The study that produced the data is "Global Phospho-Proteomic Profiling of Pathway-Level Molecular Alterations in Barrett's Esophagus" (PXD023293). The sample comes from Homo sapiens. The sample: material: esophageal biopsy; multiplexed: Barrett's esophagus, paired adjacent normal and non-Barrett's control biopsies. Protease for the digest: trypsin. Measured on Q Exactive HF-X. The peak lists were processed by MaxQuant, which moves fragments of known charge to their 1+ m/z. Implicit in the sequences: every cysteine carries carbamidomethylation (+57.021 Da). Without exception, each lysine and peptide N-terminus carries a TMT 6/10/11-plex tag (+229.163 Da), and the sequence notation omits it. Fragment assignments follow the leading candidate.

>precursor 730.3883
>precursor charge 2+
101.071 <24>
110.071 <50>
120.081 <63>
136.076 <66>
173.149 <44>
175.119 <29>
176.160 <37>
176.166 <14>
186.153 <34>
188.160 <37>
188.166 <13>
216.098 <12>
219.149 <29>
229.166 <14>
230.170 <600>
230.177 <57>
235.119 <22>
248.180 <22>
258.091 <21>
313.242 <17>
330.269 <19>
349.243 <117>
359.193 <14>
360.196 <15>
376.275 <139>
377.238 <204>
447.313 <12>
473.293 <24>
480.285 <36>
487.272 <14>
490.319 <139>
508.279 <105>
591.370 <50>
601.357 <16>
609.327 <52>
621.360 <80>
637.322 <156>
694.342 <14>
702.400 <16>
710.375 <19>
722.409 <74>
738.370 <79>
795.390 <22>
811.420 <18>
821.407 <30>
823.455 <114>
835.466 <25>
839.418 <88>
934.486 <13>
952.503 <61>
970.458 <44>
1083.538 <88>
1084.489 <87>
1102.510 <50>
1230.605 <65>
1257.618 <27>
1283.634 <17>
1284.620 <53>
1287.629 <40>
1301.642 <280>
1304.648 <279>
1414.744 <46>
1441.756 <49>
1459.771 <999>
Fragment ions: imm F at 120.08; intact tag at 230.17; a_1 at 349.24; y_1 at 376.28; b_1 at 377.24; y_2-NH3 at 473.29; a_2 at 480.29; y_2 at 490.32; b_2 at 508.28; a_3 at 609.33; y_3 at 621.36; b_3 at 637.32; a_4 at 710.38; y_4 at 722.41; b_4 at 738.37; a_5 at 811.42; b_5-H2O at 821.41; y_5 at 823.46; b_5 at 839.42; y_6-H2O at 934.49; y_6 at 952.50; b_6 at 970.46; y_7 at 1083.54; precursor at 1459.77
ID: FMETTMNK
ID confidence: confident
Other possibilities: none
Modifications: only the fixed ones
Formula: C58[13C]8H108N12[15N]2O18S2
Mass error: +0.3 ppm
Share of listed intensity explained: 66%
Protein: Guanylate-binding protein 6 (GBP6, Q6ZN66)
Measured neutral mass: 1458.762 Da
Order taken from the database: none